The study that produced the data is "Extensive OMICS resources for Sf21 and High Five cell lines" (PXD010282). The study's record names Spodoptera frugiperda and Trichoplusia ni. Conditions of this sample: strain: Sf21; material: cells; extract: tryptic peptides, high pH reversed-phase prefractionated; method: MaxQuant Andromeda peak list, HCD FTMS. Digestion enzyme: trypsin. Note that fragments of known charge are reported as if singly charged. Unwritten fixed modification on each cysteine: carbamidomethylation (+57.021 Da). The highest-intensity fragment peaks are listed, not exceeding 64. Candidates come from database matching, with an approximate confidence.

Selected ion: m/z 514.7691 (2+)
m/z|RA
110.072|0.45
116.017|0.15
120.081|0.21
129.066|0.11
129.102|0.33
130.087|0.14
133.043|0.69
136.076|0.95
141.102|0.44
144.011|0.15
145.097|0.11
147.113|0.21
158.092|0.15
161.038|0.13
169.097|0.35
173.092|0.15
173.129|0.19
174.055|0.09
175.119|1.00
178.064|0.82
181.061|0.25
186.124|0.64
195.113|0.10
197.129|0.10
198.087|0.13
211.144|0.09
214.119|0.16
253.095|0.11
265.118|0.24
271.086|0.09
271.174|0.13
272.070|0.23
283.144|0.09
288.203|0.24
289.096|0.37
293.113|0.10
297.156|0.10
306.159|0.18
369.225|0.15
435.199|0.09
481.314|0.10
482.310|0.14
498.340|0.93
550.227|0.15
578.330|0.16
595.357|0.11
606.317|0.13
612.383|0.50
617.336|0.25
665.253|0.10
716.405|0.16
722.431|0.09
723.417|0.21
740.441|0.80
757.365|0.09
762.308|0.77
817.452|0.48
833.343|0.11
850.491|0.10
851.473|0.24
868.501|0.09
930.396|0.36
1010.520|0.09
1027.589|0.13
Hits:
  CQQNPLLR (0.99)
Theoretical neutral mass: 1027.5233 Da
Precursor mass error: +0.3 ppm
Intensity explained: 35%
Backbone bonds with an ion: 6 of 7
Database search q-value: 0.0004
Measured neutral mass: 1027.524 Da
Stretches of unproven order: P5-L6
Labelled peaks: 175.119 is y1 +R; 288.203 is y2 +L; 498.340 is y4 +PL; 612.383 is y5 +N; 740.441 is y6 +Q; 868.501 is y7 +Q; 289.096 is b2 +CQ; 158.092 is y1-NH3; 271.174 is y2-NH3; 481.314 is y4-NH3; 595.357 is y5-NH3; 723.417 is y6-NH3; 851.473 is y7-NH3; 271.086 is b2-H2O; 272.070 is b2-NH3; 133.043 is a1